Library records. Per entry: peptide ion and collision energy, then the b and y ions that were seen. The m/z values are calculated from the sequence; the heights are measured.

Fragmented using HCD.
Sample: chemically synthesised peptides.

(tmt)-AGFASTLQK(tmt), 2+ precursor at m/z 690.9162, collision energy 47
BEGIN PEAKS
    301.207/779 "b1"
    358.229/999 "b2"
    376.276/769 "y1"
    504.334/340 "y2"
    505.297/799 "b3"
    576.334/529 "b4"
    617.418/170 "y3"
    663.366/460 "b5"
    718.466/80 "y4"
    764.414/260 "b6"
    805.498/110 "y5"
    876.535/50 "y6"
    877.498/60 "b7"
    1005.557/30 "b8"
    1023.604/30 "y7"
    1080.625/20 "y8"
END PEAKS

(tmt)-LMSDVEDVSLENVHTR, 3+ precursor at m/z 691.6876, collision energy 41
BEGIN PEAKS
    175.119/330 "y1"
    207.116/20 "y3++"
    276.167/90 "y2"
    343.254/280 "b1"
    378.193/30 "y6++"
    413.226/120 "y3"
    474.295/110 "b2"
    512.294/60 "y4"
    561.327/80 "b3"
    626.337/160 "y5"
    676.354/999 "b4"
    755.379/190 "y6"
    775.422/260 "b5"
    868.464/120 "y7"
    904.465/100 "b6"
    955.496/250 "y8"
    1019.492/360 "b7"
    1054.564/50 "y9"
    1118.560/20 "b8"
    1169.591/40 "y10"
    1205.592/20 "b9"
END PEAKS

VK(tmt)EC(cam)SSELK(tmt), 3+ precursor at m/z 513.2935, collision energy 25
BEGIN PEAKS
    229.170/30 "b2++"
    245.184/20 "y2++"
    293.692/40 "b3++"
    353.221/60 "y4++"
    373.707/180 "b4++"
    376.276/999 "y1"
    396.737/40 "y5++"
    417.223/170 "b5++"
    457.334/270 "b2"
    460.739/80 "b6++"
    476.752/90 "y6++"
    489.360/909 "y2"
    525.260/260 "b7++"
    541.273/30 "y7++"
    581.802/120 "b8++"
    586.376/270 "b3"
    618.402/420 "y3"
    705.434/460 "y4"
    719.902/50 "y8++"
    746.407/120 "b4"
    792.466/370 "y5"
    833.439/110 "b5"
    920.471/40 "b6"
    952.497/30 "y6"
    1049.513/60 "b7"
END PEAKS

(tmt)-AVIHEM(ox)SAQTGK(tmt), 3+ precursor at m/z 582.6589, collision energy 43
BEGIN PEAKS
    301.207/180 "b1"
    325.713/509 "b4++"
    376.276/110 "y1"
    390.234/400 "b5++"
    400.276/529 "b2"
    433.297/360 "y2"
    463.752/130 "b6++"
    484.258/10 "y7++"
    507.268/50 "b7++"
    513.360/999 "b3"
    534.345/360 "y3"
    650.419/160 "b4"
    662.403/130 "y4"
    733.441/110 "y5"
    779.461/60 "b5"
    820.473/80 "y6"
END PEAKS

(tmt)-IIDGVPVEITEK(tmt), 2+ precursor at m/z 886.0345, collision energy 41
BEGIN PEAKS
    343.254/919 "b1"
    376.276/549 "y1"
    456.338/260 "b2"
    505.318/240 "y2"
    571.365/939 "b3"
    606.366/380 "y3"
    628.387/999 "b4"
    719.450/200 "y4"
    727.455/450 "b5"
    824.508/40 "b6"
    848.493/130 "y5"
    923.576/50 "b7"
    947.561/40 "y6"
    1044.614/350 "y7"
    1052.619/60 "b8"
    1143.682/10 "y8"
    1200.704/60 "y9"
    1315.731/20 "y10"
    1428.815/20 "y11"
END PEAKS

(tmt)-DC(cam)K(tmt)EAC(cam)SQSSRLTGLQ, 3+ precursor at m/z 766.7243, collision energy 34
BEGIN PEAKS
    147.076/999 "y1"
    260.160/192 "y2"
    317.182/40 "y3"
    345.197/696 "b1"
    418.230/61 "y4"
    431.746/131 "b3++"
    496.268/676 "b4++"
    505.228/91 "b2"
    531.786/444 "b5++"
    611.802/373 "b6++"
    655.318/222 "b7++"
    719.347/363 "b8++"
    762.863/262 "b9++"
    774.447/121 "y7"
    806.379/151 "b10++"
    861.479/202 "y8"
    884.430/101 "b11++"
    897.472/71 "y14++"
    977.488/394 "y15++"
    989.537/131 "y9"
    991.528/111 "b4"
    1020.006/182 "b14++"
    1076.569/293 "y10"
    1236.600/121 "y11"
    1307.637/141 "y12"
    1309.628/61 "b7"
    1436.680/50 "y13"
    1437.687/61 "b8"
END PEAKS

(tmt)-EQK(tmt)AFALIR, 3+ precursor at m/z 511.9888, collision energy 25
BEGIN PEAKS
    175.119/619 "y1"
    288.203/30 "y2"
    359.213/100 "b1"
    422.768/90 "b3++"
    458.287/120 "b4++"
    472.324/30 "y4"
    487.271/20 "b2"
    524.347/60 "y7++"
    531.821/170 "b5++"
    567.340/519 "b6++"
    588.377/170 "y8++"
    619.393/30 "y5"
    623.882/999 "b7++"
    680.424/839 "b8++"
    690.430/859 "y6"
END PEAKS

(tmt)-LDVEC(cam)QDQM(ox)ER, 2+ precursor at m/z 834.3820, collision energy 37
BEGIN PEAKS
    175.119/559 "y1"
    304.162/170 "y2"
    343.254/370 "b1"
    451.197/10 "y3"
    458.281/999 "b2"
    557.350/230 "b3"
    579.255/100 "y4"
    686.392/320 "b4"
    846.423/90 "b5"
    974.481/60 "b6"
    982.372/10 "y7"
    1089.508/270 "b7"
    1217.567/40 "b8"
END PEAKS